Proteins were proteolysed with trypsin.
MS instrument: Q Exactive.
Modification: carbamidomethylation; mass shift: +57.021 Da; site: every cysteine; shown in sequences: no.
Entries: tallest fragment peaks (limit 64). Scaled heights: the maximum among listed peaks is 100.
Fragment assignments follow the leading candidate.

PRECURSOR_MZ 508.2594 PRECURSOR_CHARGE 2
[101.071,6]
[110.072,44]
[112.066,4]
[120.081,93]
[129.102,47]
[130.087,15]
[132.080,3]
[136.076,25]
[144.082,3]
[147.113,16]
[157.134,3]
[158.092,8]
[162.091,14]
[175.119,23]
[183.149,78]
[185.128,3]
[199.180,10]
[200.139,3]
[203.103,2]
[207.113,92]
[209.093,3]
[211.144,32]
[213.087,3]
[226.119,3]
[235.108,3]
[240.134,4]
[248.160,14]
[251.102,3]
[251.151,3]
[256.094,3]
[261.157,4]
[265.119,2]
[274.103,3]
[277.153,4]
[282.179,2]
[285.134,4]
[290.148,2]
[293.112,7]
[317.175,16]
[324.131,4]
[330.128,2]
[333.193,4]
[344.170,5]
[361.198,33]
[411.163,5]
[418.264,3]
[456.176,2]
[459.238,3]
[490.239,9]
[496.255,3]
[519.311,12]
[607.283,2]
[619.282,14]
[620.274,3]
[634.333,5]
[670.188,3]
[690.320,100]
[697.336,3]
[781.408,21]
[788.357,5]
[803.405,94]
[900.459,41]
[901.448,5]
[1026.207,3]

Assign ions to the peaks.
y1 +K (147.113) | y2 +T (248.160) | y4 +GI (418.264) | y5 +T (519.311) | y6 +D (634.333) | y7 +F (781.408) | b2 +SF (235.108) | y1-H2O (129.102) | y1-NH3 (130.087) | y5-H2O++ (251.151) | a2 (207.113) | int DTG-H2O (256.094) | int DTG (274.103) | immonium F (120.081)

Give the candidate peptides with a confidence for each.
  SFFDTGITK | 99%
Probable co-eluting peptide: LPLAEEWR, 2+, precursor 507.28. Ions: y1 (175.119) | b2 (211.144) | y2 (361.198) | y3 (490.239) | y4 (619.282) | y5 (690.320) | y6 (803.405) | y7 (900.459)